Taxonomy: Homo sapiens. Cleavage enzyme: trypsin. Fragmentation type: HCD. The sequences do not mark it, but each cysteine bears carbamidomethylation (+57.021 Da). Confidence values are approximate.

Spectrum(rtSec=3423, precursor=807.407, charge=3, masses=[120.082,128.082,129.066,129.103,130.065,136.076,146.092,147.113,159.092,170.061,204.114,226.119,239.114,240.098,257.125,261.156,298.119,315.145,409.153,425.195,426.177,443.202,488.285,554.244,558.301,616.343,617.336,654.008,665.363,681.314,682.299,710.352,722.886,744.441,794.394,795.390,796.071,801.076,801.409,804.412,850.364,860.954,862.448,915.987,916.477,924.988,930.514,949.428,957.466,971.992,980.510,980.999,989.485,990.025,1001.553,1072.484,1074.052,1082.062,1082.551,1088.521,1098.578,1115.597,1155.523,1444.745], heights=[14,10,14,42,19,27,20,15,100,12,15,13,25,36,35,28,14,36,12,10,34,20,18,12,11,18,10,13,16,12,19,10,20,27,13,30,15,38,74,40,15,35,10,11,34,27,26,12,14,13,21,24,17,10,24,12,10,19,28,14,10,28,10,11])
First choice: QQWQQLYDTLNAWKQNLNK as its M+1 isotope - 90%
Mods: none
Molecular formula: C109H163N31O32
Calculated monoisotopic mass: 2418.2080 Da
Cleavages seen: 15 of 18
Organism: Homo sapiens
Order not fixed by the main ion series: T9-L10, N16-L17
Fragment annotation:
147.113  y1
261.156  y2
488.285  y4
616.343  y5
744.441  y6
930.514  y7
1001.553  y8
1115.597  y9
558.301  y9++
665.363  y11++
1444.745  y12
722.886  y12++
804.412  y13++
860.954  y14++
924.988  y15++
1082.062  y17++
257.125  b2
443.202  b3
129.103  y1-H2O
1098.578  y9-NH3
915.987  y15-H2O++
916.477  y15-NH3++
980.510  y16-NH3++
239.114  b2-H2O
240.098  b2-NH3
425.195  b3-H2O
426.177  b3-NH3
554.244  b4-NH3
681.314  b5-H2O
682.299  b5-NH3
794.394  b6-H2O
795.390  b6-NH3
957.466  b7-H2O
1072.484  b8-H2O
801.076  precursor-H2O+++
801.409  precursor-NH3+++
315.145  QW internal
136.076  immonium Y
159.092  immonium W